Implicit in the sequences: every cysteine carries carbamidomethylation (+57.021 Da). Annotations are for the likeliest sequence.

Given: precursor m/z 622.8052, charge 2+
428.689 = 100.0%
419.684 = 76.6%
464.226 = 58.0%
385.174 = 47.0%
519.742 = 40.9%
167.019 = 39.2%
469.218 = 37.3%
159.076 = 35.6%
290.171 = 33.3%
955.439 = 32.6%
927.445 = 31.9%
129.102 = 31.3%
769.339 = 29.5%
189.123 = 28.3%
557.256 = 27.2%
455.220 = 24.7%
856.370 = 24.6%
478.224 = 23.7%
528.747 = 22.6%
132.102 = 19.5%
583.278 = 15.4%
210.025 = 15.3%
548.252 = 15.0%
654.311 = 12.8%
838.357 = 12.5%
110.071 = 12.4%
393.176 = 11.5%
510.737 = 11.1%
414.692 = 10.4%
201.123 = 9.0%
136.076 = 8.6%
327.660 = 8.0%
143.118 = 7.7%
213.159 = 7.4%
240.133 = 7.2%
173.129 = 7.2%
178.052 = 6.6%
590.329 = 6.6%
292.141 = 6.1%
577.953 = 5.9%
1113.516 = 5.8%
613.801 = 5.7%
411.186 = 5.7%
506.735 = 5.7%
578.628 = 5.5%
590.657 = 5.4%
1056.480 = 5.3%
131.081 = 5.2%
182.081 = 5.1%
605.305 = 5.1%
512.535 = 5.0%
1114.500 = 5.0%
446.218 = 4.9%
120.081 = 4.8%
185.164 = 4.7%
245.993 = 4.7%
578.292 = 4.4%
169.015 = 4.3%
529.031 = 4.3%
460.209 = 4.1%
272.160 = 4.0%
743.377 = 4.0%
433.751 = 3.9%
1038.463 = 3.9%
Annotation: y1 +L 132.10, y2 +G 189.12, y3 +T 290.17, b4 446.22, b5 +H 583.28, b6 +A 654.31, b6 2+ 327.66, b7 +D 769.34, b7 2+ 385.17, b8 +S 856.37, b8 2+ 428.69, b9 +V 955.44, b9 2+ 478.22, b10 +T 1056.48, b10 2+ 528.75, b11 +G 1113.52, b11 2+ 557.26, y3-H2O 272.16, b8-H2O 838.36, b8-H2O 2+ 419.68, b9-H2O 2+ 469.22, b10-H2O 2+ 519.74, b11-H2O 2+ 548.25, a9 927.45, precursor-H2O 2+ 613.80, TG-CO internal 131.08, TG internal 159.08, VT-CO internal 173.13, VT internal 201.12, imm H 110.07
Best candidate: TMRGHADSVTGL
Certainty: very strong, 99%
Chemical formula: C50H85N17O18S; Calculated monoisotopic mass: 1243.5979 Da; Cleavages seen: 8 of 11; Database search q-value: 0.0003; From protein: U5 small nuclear ribonucleoprotein 40 kDa protein (SNRNP40, Q96DI7); Measured neutral mass: 1243.596 Da; Order taken from the database: T1-G4

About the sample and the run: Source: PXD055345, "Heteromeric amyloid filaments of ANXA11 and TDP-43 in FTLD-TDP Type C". Source species: Homo sapiens. Experimental condition: material: prefrontal cortex, sarkosyl-insoluble filament extract; clinical group: FTLD-TDP type C; extract: sarkosyl-insoluble, chymotrypsin digest; fraction: 2. Protein digestion was performed with chymotrypsin. Which instrument and fragmentation? Q Exactive Plus and HCD.